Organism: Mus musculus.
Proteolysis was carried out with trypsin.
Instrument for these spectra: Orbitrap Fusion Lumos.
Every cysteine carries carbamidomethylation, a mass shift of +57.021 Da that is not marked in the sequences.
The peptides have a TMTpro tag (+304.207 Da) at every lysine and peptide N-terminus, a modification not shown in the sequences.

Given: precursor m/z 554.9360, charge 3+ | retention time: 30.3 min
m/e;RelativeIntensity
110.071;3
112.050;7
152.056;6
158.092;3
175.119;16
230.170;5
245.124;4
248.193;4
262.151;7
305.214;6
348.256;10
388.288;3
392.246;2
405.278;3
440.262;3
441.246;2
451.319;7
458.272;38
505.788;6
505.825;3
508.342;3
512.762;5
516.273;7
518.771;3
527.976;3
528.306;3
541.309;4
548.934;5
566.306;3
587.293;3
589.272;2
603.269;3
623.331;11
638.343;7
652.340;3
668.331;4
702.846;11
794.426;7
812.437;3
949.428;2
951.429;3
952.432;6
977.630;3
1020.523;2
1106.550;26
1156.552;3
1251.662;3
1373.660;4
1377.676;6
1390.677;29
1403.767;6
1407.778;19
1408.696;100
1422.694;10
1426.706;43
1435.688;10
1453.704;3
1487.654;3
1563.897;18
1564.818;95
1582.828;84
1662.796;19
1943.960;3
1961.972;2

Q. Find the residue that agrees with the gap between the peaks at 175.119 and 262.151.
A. Peak-to-peak difference 87.032; matches serine (S), residue mass 87.032.

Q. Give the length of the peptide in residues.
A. Peptide length = 13 residues.

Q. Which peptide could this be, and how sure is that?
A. SSSGMGGRT(ph)PVSR
Chance of being right: 99%

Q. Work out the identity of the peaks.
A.
158.092 → y1-NH3
175.119 → y1
245.124 → y2-NH3
262.151 → y2
305.214 → cleaved tag
392.246 → b1
440.262 → y4-H2O
441.246 → y4-NH3
458.272 → y4
512.762 → b8(2+)
541.309 → y5-H3PO4
548.934 → p-H2O(3+)
566.306 → b3
587.293 → y12-H3PO4(2+)
603.269 → b9(2+)
623.331 → b4
652.340 → b11-H3PO4(2+)
1662.796 → p

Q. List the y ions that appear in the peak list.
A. y1, y2 and y4.